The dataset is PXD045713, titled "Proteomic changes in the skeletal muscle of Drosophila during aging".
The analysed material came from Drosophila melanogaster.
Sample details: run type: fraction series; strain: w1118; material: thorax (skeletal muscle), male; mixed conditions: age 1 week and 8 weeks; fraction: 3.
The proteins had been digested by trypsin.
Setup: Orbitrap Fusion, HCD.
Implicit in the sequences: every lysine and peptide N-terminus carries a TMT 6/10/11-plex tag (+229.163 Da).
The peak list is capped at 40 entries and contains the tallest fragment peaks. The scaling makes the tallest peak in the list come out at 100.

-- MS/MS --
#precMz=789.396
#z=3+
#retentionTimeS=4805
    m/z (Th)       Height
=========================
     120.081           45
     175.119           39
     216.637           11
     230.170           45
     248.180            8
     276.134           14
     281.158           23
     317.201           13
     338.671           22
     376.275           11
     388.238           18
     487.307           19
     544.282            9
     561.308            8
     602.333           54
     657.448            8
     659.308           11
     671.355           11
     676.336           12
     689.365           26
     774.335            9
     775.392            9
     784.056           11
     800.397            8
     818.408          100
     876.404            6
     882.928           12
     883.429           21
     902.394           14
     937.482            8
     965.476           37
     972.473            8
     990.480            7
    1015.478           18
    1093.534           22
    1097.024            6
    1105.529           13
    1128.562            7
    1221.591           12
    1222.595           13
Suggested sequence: SAVDSEFQQILQDDETRR, 0.99
Formula: C96[13C]4H161N28[15N]O37; Theoretical neutral mass: 2365.1713 Da; Matched intensity: 88%; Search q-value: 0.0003; Protein: RE02581p (Nrd1, Q5U158); Position in protein: 234-251; Protein's organism: Drosophila melanogaster; Residues whose order the peaks leave open: I10-D13, T16-R17
What each peak is: b6 (818.408); b4 (602.333); imm. F (120.081); intact tag (230.170); y1 (175.119); b7 (965.476); b5 (689.365); y4(2+) (281.158); y5(2+) (338.671); b8 (1093.534); y14(2+) iso1 (883.429); b3 (487.307); y8-17 (1015.478); b2 (388.238); y7-17 (902.394); FQ internal (276.134); b9 iso1 (1222.595); b1 (317.201); y5 (676.336); y14(2+) (882.928); b9 (1221.591); y3(2+) (216.637); b5-18 (671.355); y5-17 (659.308); y4-17 (544.282); y6-17 (774.335); y4 (561.308); a7 (937.482); b6-18 (800.397); y9-17 (1128.562)